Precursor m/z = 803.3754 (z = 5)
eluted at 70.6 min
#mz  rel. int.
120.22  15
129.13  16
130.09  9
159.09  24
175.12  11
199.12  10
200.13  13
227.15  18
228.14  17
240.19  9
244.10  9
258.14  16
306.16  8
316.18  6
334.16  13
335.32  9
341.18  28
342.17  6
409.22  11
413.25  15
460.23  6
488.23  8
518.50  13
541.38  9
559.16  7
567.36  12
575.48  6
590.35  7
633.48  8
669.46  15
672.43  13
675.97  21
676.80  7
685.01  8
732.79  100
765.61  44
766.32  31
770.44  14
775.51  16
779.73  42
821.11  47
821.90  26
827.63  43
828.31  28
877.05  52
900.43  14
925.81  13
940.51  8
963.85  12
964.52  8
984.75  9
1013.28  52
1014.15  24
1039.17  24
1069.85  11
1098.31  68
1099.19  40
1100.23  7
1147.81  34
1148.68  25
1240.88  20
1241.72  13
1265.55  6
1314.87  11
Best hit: QVINEGEEPENFFWVGIGAQKPYDDDAEYMKHTR
Est. probability: 0.99
Mods: none
Molecular formula: C179H258N46O58S
Monoisotopic mass: 4011.8374 Da
Error: +0.8 ppm
Matched intensity: 56%
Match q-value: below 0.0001
Protein: Protein flightless-1 homolog (Flii, Q9JJ28)
Protein positions: 1134-1167
Species: Mus musculus
Precursor neutral mass: 4011.841 Da
Fragment assignments:
120.22,immonium F
159.09,immonium W
175.12,y1
200.13,a2
258.14,y2-H2O
341.18,b3
413.25,y3
518.50,y8++
541.38,y4
567.36,b5-NH3
633.48,y10++
672.43,y5
675.97,y17+++
732.79,y19+++
765.61,y20+++
770.44,b7
821.11,y13++
827.63,y21+++
925.81,y23+++
963.85,y24+++
964.52,y7
984.75,y16++
1013.28,y17++
1039.17,y26+++
1069.85,y18++
1098.31,y19++
1147.81,y20++
1240.88,y21++
1265.55,y10

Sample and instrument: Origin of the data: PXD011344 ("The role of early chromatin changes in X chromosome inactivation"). Species: Mus musculus. The protease here was trypsin. Setup: Orbitrap Fusion, HCD. MS2 resolution: low (0.5 m/z tolerance).